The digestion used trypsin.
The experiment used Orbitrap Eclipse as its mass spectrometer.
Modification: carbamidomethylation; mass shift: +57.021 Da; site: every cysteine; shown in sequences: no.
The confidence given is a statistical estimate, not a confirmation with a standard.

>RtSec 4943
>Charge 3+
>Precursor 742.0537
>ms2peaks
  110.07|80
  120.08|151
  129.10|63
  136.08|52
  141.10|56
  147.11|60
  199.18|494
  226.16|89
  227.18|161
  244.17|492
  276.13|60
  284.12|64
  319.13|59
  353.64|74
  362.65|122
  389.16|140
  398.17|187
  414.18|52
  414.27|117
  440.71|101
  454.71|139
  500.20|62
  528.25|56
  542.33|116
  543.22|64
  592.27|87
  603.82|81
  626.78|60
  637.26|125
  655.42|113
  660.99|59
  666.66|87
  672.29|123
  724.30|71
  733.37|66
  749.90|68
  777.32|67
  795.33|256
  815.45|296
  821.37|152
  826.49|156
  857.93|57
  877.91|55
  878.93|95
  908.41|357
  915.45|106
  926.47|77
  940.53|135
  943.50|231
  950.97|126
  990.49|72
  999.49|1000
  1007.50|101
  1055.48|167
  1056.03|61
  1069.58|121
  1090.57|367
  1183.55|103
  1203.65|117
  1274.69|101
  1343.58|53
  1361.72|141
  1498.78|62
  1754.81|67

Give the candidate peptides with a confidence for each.
ILPADSEHSAIFQCIQGLPK (high)

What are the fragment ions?
110.07 immonium H, 120.08 immonium F, 129.10 y1-H2O, 147.11 y1, 199.18 a2, 226.16 y2-H2O, 227.18 b2, 244.17 y2, 276.13 FQ internal, 284.12 PAD internal, 414.27 y4, 500.20 PADSE internal, 542.33 y5, 637.26 PADSEH internal, 655.42 y6, 666.66 y18³⁺, 749.90 y13²⁺, 815.45 y7, 857.93 y15²⁺, 915.45 y16²⁺, 926.47 y8-NH3, 943.50 y8, 950.97 y17²⁺, 990.49 y18-H2O²⁺, 999.49 y18²⁺, 1056.03 y19²⁺, 1090.57 y9, 1203.65 y10, 1274.69 y11, 1361.72 y12, 1498.78 y13